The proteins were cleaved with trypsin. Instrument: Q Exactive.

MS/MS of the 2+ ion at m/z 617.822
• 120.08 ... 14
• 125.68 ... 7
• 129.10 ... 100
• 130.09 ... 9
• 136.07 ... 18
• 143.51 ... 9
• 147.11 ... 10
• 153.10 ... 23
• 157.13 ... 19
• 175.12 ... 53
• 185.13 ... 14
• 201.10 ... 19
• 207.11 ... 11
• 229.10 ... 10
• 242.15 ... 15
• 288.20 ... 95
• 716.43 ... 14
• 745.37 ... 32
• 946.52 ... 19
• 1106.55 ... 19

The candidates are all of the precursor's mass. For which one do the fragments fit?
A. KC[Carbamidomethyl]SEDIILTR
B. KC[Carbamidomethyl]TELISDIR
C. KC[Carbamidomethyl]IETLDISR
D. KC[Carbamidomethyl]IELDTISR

B, namely KC[Carbamidomethyl]TELISDIR. Counting the matched b and y ions gives 3 for A, 5 for B, 3 for C and 3 for D.

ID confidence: very high, 99%
Peaks accounted for:
175.12,y1
288.20,y2
716.43,y6
946.52,y8
1106.55,y9
745.37,b6